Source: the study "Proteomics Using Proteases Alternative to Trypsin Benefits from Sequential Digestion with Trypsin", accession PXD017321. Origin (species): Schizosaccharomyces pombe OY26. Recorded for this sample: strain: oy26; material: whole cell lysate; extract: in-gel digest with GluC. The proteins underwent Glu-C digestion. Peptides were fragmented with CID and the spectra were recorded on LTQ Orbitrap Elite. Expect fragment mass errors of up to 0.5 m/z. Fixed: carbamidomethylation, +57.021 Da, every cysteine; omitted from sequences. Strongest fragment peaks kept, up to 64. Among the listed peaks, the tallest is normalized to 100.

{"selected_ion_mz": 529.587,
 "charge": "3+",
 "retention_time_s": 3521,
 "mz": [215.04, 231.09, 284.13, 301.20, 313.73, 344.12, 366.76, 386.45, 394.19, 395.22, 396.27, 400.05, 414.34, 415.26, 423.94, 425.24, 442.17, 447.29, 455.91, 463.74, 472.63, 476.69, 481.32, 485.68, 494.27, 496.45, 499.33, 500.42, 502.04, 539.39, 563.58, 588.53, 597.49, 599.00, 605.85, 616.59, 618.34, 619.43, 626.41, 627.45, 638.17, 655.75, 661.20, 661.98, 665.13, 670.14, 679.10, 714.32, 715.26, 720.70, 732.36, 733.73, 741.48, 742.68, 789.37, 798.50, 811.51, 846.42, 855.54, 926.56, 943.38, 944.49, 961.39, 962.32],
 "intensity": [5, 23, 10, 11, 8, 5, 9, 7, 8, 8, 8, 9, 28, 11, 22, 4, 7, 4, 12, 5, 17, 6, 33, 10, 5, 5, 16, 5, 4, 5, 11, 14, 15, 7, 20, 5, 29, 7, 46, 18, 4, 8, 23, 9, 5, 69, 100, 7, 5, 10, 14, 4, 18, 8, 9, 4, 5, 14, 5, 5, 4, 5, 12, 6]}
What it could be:
  KGDIIVDGGNSHYPD [99%]
Elemental formula: C68H103N19O25
Calculated mass: 1585.7372 Da
Explained intensity: 69%
Bond coverage: 9 of 14
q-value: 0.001
From protein: 6-phosphogluconate dehydrogenase, decarboxylating (SPBC660.16, P78812)
Location: 97-111
Cleavage: one end was not made by the enzyme
Peak labels:
- y2, 231.09
- b3-NH3, 284.13
- b3, 301.20
- b6++, 313.73
- y6++, 366.76
- y3, 394.19
- b4-H2O, 396.27
- b8++, 400.05
- b4, 414.34
- y8++, 423.94
- y9++, 481.32
- b10++ or b14+++, 485.68
- b12-H2O++, 588.53
- b12++, 597.49
- y5, 618.34
- y5 iso1, 619.43
- b6, 626.41
- b6 iso1, 627.45
- b13-H2O++, 670.14
- b13++, 679.10
- y6-H2O, 714.32
- y6, 732.36
- b7, 741.48
- b7 iso1, 742.68
- y7, 789.37
- b8, 798.50
- y8, 846.42
- b9, 855.54
- y9-H2O, 943.38
- y9, 961.39
- y9 iso1, 962.32